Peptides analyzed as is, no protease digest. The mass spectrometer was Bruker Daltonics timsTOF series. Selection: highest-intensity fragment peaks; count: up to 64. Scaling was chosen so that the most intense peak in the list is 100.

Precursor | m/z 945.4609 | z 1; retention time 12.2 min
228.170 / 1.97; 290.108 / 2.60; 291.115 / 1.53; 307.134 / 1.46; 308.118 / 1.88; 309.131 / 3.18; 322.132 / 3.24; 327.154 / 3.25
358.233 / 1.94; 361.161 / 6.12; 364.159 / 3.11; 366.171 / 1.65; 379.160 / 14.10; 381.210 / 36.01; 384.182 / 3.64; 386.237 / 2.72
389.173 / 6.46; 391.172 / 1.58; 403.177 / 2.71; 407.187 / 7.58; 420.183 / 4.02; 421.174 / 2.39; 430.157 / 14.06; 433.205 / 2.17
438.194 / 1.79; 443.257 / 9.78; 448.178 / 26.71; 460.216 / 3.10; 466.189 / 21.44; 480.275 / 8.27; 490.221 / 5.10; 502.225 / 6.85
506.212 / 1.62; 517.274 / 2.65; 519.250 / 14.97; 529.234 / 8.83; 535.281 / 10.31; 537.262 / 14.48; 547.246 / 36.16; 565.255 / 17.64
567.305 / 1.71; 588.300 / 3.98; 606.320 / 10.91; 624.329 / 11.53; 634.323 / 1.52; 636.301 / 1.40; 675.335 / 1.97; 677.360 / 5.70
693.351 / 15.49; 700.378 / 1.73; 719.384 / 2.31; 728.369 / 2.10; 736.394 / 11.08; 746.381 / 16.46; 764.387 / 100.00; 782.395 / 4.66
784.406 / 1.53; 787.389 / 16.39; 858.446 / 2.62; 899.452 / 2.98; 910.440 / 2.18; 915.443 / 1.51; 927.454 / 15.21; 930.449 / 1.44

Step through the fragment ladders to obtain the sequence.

A neutral mass of 944.454 Da follows from the precursor at m/z 945.4609 with charge 1+.

y ladder as read from the C-terminus, with water plus a proton (19.018) as the base:
y? 381.210: +362.192 = a gap (residues unknown)
y? 480.275: +99.065 = V
y? 567.305: +87.030 = S
y? 624.329: +57.024 = G
y? 787.389: +163.060 = Y
Going from the last y ion to the whole peptide (MH+): 158.07 = perhaps A + S, or G + T (order unknown)

Starting from a proton (1.007), the b series reads from the N-terminus:
b? 322.132: +321.125 = a gap (residues unknown)
b? 379.160: +57.028 = G
b? 466.189: +87.029 = S
b? 565.255: +99.066 = V
b? 693.351: +128.096 = K
b? 764.387: +71.036 = A
The whole peptide (MH+ - H2O) lies 163.06 above the last b ion, matching Y

That gives [158.07 Da]YGSVKAY; these steps do not settle the rest.

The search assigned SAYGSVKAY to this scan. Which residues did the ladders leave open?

SA accounts for the 158.07 gap (calc. 158.069).
Whole peptide: calculated 944.460 Da, measured 944.454.

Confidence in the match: high, 99%
Peak identities:
- b8, 764.39
- b6-18, 547.25
- y3, 381.21
- b5-18, 448.18
- b5, 466.19
- b6, 565.26
- b8-18, 746.38
- y7, 787.39
- b7, 693.35
- precursor-18, 927.45
- a6, 537.26
- b4, 379.16
- y6, 624.33
- a8, 736.39
- y6-18, 606.32
- y4, 480.28
- int YGSV, 407.19
- b3, 322.13
- int SVKA, 386.24
- int YGS-18, 290.11
- int VK, 228.17
- b7-18, 675.34
- int YGS, 308.12
- a5, 438.19
- y5, 567.31